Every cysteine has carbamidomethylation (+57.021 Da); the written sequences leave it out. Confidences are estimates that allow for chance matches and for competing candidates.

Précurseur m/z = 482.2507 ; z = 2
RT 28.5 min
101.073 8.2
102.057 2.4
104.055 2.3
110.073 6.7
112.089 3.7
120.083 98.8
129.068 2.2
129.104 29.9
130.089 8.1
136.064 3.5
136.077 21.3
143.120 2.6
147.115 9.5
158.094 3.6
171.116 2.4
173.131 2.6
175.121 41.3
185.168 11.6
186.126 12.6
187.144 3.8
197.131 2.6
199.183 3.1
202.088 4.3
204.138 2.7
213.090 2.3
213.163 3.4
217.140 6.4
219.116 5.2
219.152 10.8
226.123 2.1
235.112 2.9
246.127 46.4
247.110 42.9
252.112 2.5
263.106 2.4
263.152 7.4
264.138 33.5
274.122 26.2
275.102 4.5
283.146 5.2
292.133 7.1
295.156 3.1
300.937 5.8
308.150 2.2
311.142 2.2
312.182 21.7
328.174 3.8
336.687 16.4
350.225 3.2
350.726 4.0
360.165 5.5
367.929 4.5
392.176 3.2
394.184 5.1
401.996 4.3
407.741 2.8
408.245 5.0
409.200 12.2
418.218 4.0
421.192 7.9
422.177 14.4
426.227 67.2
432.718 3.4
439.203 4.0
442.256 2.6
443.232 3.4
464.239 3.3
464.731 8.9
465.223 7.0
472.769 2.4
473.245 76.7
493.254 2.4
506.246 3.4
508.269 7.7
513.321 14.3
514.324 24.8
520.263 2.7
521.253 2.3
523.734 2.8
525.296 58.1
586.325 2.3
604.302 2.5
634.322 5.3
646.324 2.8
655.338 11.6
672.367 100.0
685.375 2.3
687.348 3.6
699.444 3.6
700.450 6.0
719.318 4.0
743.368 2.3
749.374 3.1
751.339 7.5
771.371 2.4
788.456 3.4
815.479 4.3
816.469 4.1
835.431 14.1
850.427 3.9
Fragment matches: 175.121 -> y1; 312.182 -> y2; 426.227 -> y3; 525.296 -> y4; 263.152 -> y4++; 672.367 -> y5; 336.687 -> y5++; 835.431 -> y6; 418.218 -> y6++; 292.133 -> b2; 439.203 -> b3; 158.094 -> y1-NH3; 295.156 -> y2-NH3; 409.200 -> y3-NH3; 508.269 -> y4-NH3; 655.338 -> y5-NH3; 328.174 -> y5-NH3++; 274.122 -> b2-H2O; 421.192 -> b3-H2O; 422.177 -> b3-NH3; 520.263 -> b4-H2O; 771.371 -> b6-H2O; 101.073 -> a1; 264.138 -> a2; 473.245 -> precursor-H2O++; 252.112 -> internal-NH; 283.146 -> internal-YF-CO; 311.142 -> internal-YF; 110.073 -> immonium H; 112.089 -> immonium R-NH3; 120.083 -> immonium F; 136.077 -> immonium Y
Proposed sequence: QYFVNHR (0.99)
Modifications: none
Molecular formula: C44H62N14O11
Calculated mass: 962.4722 Da
Matched intensity: 62%
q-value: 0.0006
Observed mass: 962.487 Da
Cleavage: one end was not made by the enzyme

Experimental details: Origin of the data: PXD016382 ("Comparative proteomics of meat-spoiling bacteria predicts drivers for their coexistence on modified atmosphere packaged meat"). Peptides were generated by digestion with trypsin. The peptide ions were fragmented by HCD; the mass spectrometer was Q Exactive HF-X.